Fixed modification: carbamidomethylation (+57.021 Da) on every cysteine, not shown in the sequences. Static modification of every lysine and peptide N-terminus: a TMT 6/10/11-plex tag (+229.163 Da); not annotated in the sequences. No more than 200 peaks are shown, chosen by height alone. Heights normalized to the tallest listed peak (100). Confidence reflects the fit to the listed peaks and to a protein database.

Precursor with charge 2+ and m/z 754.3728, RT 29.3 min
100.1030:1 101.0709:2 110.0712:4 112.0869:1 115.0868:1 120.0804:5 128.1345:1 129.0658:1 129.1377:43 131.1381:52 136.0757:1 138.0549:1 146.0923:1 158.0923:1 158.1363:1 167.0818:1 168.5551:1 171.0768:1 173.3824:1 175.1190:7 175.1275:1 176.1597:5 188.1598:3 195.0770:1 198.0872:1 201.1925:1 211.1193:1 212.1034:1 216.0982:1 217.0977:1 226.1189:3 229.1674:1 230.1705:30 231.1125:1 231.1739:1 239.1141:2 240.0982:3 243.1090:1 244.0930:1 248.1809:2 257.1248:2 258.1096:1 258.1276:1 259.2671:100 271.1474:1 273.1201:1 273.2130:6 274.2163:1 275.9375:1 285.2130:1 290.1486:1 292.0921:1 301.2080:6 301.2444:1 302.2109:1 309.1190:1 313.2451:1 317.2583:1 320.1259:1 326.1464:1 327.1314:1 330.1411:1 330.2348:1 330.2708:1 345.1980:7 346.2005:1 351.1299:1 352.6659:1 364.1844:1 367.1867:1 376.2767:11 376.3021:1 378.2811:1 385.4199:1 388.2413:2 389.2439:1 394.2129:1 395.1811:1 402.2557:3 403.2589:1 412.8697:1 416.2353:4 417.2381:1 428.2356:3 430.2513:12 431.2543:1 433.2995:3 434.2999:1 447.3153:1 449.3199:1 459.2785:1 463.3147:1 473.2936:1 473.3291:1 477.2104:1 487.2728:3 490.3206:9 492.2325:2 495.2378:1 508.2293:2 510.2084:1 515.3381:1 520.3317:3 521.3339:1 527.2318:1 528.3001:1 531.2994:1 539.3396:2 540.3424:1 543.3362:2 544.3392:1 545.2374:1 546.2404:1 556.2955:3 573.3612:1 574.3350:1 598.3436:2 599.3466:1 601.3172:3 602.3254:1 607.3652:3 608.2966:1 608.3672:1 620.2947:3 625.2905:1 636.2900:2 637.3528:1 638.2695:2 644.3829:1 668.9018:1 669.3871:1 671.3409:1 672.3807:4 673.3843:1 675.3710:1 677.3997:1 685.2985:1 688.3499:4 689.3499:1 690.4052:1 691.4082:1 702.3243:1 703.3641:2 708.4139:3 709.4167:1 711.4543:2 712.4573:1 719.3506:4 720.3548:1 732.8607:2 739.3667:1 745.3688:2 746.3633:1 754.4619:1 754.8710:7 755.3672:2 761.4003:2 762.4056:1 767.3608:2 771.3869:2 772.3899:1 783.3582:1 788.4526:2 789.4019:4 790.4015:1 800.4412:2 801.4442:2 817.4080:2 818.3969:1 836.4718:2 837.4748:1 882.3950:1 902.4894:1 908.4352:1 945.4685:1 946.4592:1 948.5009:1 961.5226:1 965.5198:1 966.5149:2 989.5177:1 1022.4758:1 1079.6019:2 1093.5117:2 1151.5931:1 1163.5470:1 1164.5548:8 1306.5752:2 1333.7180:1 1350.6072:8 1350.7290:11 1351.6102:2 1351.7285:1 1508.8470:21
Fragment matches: 175.1190 y1 | 290.1486 y2 | 719.3506 y6 | 1163.5470 y11 | 345.1980 b1 | 416.2353 b2 | 487.2728 b3 | 601.3172 b4 | 688.3499 b5 | 789.4019 b6 | 158.0923 y1-NH3 | 273.1201 y2-NH3 | 330.1411 y3-NH3 | 477.2104 y4-NH3 | 702.3243 y6-NH3 | 771.3869 b6-H2O | 388.2413 a2 | 459.2785 a3 | 761.4003 a6 | 745.3688 precursor-H2O++ | 101.0709 immonium Q | 112.0869 immonium R-NH3 | 120.0804 immonium F | 230.1705 cleaved tag | 128.1345 reporter | 129.1377 reporter | 131.1381 reporter | 231.1739 cleaved tag isotope | 346.2005 b1 isotope | 389.2439 a2 isotope | 417.2381 b2 isotope | 602.3254 b4 isotope | 689.3499 b5 isotope | 720.3548 y6 isotope | 762.4056 a6 isotope | 772.3899 b6-H2O isotope | 790.4015 b6 isotope
Leading candidate: DAANSTPQFGDR
Est. probability: 90%
Mods: only the fixed ones; Precursor error: +3.0 ppm; Share of listed intensity explained: 34%; Source protein: Delta-aminolevulinic acid dehydratase (hemB, P30950); Organism: Bacillus subtilis; Residues whose order the peaks leave open: P7-G10
Apparently also in the isolation window: AEIEQTSSGK/2 at m/z 754.42, with 376.2767 y1 | 430.2513 b2 | 433.2995 y2 | 520.3317 y3 | 543.3362 b3 | 607.3652 y4 | 672.3807 b4 | 708.4139 y5 | 800.4412 b5 | 836.4718 y6

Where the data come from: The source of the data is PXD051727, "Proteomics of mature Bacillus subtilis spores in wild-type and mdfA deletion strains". The sample is from Bacillus subtilis PY79. Sample conditions: strain: PY79; material: mature spores; extract: high pH reversed-phase peptide fraction; fraction: 2. For digestion, trypsin was used. Acquisition was done on Orbitrap Fusion.